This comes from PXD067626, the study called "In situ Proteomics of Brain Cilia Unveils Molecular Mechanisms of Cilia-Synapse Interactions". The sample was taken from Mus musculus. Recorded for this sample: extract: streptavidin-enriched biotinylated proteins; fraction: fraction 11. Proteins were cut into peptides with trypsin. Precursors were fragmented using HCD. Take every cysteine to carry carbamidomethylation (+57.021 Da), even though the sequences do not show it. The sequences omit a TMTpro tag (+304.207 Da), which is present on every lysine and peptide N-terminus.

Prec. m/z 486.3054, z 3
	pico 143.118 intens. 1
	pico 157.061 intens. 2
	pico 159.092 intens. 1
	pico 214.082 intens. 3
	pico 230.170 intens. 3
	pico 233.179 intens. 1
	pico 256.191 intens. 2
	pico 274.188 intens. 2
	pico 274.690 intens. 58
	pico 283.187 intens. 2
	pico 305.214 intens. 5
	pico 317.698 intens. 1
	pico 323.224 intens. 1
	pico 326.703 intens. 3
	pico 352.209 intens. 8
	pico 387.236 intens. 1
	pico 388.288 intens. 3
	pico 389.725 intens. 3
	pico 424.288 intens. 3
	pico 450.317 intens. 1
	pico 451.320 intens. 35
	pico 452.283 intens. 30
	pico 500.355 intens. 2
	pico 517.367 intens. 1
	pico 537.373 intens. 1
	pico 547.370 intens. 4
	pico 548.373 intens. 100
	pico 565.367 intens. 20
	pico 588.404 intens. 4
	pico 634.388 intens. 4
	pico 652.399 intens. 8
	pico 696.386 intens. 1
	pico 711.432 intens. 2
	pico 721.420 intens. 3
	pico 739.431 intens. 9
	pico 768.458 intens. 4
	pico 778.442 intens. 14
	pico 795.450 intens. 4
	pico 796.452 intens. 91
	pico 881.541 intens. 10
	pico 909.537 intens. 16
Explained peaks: y1+ +K 451.320, y2+ +P 548.373, y2++ 274.690, b1+ +F 452.283, b2+ +I 565.367, b3+ +S 652.399, b4+ +S 739.431, b5+ +G 796.452, b6+ +L 909.537, b3-H2O+ 634.388, b4-H2O+ 721.420, b5-H2O+ 778.442, a1+ 424.288, a2+ 537.373, a4+ 711.432, a5+ 768.458, a6+ 881.541, cleaved tag 305.214
Peptide call: FISSGLPK
Conf.: 99%
Other possibilities: none close
Mods: only the fixed ones
Precursor error: -0.2 ppm
Share of listed intensity explained: 88%
Backbone bonds with an ion: 7 of 7
From protein: Aconitate hydratase, mitochondrial (Aco2, Q99KI0)
Residues: 110-117
Measured neutral mass: 1455.894 Da
Specificity: one end was not made by the enzyme